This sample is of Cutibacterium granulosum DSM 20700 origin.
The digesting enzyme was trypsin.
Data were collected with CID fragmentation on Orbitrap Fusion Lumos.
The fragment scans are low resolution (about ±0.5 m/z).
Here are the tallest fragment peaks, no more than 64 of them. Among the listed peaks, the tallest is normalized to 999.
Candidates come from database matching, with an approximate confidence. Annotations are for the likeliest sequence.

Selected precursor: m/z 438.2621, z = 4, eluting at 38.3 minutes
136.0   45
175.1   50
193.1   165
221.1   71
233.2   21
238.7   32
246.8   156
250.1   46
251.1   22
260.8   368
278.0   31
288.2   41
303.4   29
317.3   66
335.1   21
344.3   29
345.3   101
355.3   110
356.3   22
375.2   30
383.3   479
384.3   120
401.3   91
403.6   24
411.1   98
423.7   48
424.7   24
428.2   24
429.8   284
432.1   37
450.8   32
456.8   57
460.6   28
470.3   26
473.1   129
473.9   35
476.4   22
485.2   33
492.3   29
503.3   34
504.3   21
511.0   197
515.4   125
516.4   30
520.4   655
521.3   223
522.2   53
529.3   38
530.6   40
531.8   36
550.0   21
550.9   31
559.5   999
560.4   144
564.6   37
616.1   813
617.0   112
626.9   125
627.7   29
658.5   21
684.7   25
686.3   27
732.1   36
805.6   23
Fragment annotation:
y1: 175.1
y2: 288.2
y3: 401.3
y4: 529.3
y9(2+): 559.5
y10(2+): 616.1
y10(3+): 411.1
b3: 383.3
b4: 520.4
b4(2+): 260.8
b7: 805.6
a3: 355.3
Imm-Y: 136.0
b3+i: 384.3
b4+i: 521.3
Top hit: RLIHLGDRPYQLLR
Reliability: 0.99
Chemical formula: C79H132N26O19
Error: +1.8 ppm
Cleavages seen: 8 of 13
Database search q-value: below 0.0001
Residues whose order the peaks leave open: R1-I3, G6-D7, R8-Y10